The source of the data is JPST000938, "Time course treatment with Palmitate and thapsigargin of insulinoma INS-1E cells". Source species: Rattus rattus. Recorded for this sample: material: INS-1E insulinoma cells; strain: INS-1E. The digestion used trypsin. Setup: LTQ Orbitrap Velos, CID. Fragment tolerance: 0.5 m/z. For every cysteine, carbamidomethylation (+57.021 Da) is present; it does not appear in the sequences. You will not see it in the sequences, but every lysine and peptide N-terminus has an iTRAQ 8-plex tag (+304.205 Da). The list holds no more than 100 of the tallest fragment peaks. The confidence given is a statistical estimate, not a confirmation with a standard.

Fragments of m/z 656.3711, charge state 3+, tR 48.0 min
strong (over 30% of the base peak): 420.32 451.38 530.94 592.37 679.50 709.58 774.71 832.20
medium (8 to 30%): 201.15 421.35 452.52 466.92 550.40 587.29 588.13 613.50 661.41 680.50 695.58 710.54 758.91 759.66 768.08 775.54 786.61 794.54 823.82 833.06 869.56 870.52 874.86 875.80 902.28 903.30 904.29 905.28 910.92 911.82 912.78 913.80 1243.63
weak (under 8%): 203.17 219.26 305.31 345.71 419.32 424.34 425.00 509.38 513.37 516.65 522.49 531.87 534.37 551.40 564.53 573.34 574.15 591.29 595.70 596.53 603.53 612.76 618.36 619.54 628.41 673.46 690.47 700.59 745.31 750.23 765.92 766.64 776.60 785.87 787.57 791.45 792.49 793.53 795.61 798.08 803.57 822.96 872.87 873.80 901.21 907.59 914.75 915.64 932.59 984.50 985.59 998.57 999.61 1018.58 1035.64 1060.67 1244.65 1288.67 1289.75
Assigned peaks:
ion	m/z
y1 +K	451.38
y2 +V	550.40
y3 +E	679.50
y4 +D	794.54
y5 +L	907.59
y6 +Q	1035.64
y10^2+	774.71
b1 +D	420.32
b2 +N	534.37
b3 +R	690.47
b3^2+	345.71
b4 +I	803.57
b5 +E	932.59
b5^2+	466.92
b6 +Q	1060.67
b6^2+	530.94
b7^2+ +L	587.29
b8 +D	1288.67
b9^2+ +E	709.58
b10^2+ +V	758.91
y3-H2O	661.41
b3-NH3	673.46
b1 13C	421.35
y1 13C	452.52
y2 13C	551.40
y3 13C	680.50
y4 13C	795.61
b8 13C	1289.75
Sequence: DNRIEQLDEVK (secure, 99%)
PTMs: only the fixed ones; Formula: C70[13C]14H143N23[15N]2O28; Monoisotopic mass: 1966.0945 Da; Intensity explained: 44%; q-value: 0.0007; From protein: Nischarin (Nisch, Q4G017); Neutral mass: 1966.091 Da